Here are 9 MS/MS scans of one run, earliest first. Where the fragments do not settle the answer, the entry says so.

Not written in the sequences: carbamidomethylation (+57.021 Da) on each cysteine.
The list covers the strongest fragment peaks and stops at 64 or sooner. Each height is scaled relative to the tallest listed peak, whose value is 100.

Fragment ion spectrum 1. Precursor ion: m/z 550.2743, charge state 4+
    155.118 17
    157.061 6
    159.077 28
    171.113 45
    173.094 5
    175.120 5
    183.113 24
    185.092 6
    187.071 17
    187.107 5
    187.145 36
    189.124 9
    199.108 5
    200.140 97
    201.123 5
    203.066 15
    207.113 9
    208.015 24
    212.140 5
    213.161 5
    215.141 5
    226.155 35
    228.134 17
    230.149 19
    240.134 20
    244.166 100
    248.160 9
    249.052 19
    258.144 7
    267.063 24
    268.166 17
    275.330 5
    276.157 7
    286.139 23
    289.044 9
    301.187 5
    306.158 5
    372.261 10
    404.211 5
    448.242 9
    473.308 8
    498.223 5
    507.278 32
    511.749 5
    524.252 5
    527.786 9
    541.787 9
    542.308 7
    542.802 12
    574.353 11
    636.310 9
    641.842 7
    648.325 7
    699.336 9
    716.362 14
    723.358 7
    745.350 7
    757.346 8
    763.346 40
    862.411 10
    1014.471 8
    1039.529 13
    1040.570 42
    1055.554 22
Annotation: 244.166 [y2+ +PK], 372.261 [y3+ +K], 473.308 [y4+ +T], 574.353 [y5+ +T], 641.842 [y11++], 228.134 [b2+ +NL], 226.155 [y2-H2O+], 200.140 [a2+]
Possible sequences:
- NLSDEKNDSRSYTNTTKPK	0.90
Modified residues: none

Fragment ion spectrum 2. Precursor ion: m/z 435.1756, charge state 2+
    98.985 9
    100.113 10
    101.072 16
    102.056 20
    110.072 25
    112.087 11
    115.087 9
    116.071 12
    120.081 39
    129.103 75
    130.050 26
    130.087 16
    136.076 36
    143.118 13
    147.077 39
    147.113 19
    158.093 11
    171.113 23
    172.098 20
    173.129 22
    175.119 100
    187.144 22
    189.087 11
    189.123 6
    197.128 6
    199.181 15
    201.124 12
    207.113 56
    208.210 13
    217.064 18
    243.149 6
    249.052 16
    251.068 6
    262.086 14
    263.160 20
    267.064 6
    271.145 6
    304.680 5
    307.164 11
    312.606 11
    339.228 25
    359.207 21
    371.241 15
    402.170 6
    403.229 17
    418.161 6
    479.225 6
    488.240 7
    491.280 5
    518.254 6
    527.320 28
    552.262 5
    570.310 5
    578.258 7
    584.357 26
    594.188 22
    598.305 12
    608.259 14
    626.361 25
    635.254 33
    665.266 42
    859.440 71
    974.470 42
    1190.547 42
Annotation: none
Possible sequences: not identified

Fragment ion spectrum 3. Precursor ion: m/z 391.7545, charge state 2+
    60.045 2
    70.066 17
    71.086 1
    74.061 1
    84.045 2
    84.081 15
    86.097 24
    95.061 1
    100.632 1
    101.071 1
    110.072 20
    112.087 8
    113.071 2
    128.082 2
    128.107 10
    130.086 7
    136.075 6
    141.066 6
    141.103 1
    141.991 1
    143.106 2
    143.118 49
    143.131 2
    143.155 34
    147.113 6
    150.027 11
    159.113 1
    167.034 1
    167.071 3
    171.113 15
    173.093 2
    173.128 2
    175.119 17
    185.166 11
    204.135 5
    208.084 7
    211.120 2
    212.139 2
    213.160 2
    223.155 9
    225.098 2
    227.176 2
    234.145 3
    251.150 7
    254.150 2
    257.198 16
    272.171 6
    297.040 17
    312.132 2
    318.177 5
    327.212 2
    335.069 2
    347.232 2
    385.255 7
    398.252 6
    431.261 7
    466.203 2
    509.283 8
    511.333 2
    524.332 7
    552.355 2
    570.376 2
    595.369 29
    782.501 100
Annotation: 175.119 [y1+ +R], 272.171 [y2+ +P], 385.255 [y3+ +I], 171.113 [b2+ +AV], 398.252 [b4+ +AR], 511.333 [b5+ +I], 524.332 [y4-NH3+], 595.369 [y5-NH3+], 143.118 [a2+], 782.501 [precursor+], 327.212 [int VAR], 70.066 [P immonium], 86.097 [L/I immonium], 112.087 [R-NH3 immonium]
Possible sequences:
- AVARIPR	0.80

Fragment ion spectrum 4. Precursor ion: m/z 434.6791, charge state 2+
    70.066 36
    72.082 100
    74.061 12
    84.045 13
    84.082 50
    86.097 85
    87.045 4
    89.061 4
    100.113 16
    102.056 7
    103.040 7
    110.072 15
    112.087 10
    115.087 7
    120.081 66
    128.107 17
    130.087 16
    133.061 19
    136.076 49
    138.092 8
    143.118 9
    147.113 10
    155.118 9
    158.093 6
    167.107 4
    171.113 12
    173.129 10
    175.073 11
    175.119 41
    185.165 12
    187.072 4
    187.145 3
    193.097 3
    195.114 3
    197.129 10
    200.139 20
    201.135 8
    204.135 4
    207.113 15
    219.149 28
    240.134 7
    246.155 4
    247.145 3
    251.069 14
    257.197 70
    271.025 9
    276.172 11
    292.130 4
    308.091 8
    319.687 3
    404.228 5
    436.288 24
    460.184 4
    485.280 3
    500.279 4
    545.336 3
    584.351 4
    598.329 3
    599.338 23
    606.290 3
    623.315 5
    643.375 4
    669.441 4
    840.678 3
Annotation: none
Possible sequences: no confident match

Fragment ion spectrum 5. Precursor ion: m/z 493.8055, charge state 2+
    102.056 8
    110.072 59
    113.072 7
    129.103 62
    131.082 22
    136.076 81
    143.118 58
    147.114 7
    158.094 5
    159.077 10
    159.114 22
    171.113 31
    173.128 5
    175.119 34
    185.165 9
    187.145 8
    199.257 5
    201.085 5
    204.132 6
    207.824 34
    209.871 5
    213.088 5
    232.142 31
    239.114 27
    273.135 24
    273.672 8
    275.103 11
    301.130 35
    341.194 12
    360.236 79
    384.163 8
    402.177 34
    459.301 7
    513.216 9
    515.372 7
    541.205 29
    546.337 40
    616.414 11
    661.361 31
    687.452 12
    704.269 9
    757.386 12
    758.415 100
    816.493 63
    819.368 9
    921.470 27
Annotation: 175.119 [y1+ +R], 515.372 [y4+ +KLV], 616.414 [y5+ +T], 687.452 [y6+ +A], 816.493 [y7+ +E], 171.113 [b2+ +AV], 158.094 [y1-NH3+], 143.118 [a2+], 102.056 [E immonium]
Possible sequences:
- AVEATKLVR	0.90
Modified residues: none

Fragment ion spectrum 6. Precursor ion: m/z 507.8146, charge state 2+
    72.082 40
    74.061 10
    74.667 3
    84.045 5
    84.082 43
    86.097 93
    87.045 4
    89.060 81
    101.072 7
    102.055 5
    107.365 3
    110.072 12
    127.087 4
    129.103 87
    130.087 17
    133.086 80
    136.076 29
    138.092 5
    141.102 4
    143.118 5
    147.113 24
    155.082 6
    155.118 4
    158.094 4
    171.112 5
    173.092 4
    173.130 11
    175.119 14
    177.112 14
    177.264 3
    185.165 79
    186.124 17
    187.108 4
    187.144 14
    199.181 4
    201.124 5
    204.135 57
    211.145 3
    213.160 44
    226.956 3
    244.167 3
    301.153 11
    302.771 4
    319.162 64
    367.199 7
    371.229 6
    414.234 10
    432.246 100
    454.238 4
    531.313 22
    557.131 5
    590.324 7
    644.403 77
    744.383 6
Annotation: none
Possible sequences: no reliable match

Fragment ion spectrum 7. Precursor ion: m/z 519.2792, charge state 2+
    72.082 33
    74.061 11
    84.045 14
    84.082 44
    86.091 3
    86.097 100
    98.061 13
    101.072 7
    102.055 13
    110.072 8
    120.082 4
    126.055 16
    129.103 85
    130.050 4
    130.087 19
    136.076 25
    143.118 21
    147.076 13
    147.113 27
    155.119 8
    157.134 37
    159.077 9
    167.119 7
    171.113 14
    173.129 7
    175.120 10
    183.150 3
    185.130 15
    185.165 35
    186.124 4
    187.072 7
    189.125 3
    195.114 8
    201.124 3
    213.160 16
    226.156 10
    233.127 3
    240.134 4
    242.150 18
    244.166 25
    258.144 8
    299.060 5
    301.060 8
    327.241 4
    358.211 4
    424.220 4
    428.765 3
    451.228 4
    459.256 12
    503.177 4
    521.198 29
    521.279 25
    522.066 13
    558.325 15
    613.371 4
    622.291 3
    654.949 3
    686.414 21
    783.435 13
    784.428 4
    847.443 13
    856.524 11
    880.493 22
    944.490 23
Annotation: 147.113 [y1+ +K], 244.166 [y2+ +P], 358.211 [y3+ +N], 521.279 [y4+ +Y], 186.124 [b2+ +KG], 129.103 [y1-H2O+], 130.087 [y1-NH3+], 226.156 [y2-H2O+], 84.082 [K-NH3 immonium], 86.097 [L/I immonium], 136.076 [Y immonium]
Possible sequences:
- KGSMIYNPK	0.70

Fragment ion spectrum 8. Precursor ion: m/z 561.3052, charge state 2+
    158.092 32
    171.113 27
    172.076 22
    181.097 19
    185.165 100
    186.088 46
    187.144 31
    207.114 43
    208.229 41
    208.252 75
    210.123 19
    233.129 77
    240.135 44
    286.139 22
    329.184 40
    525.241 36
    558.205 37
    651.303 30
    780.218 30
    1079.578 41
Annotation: none
Possible sequences: none found

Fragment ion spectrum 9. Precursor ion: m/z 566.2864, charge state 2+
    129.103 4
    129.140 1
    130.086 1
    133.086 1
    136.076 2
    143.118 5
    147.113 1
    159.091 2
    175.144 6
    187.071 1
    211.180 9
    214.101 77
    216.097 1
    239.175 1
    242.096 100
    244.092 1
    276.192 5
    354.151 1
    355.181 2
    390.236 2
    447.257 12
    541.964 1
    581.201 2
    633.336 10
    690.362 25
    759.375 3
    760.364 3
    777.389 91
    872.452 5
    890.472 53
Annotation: none
Possible sequences: unknown

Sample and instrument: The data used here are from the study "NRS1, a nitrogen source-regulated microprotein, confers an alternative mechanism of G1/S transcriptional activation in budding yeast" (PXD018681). The sample comes from Saccharomyces cerevisiae. Sample details: strain: S288C (BY4741); material: cells; extract: anti-MYC immunoprecipitate. Protease used: trypsin. Data acquired on Q Exactive HF.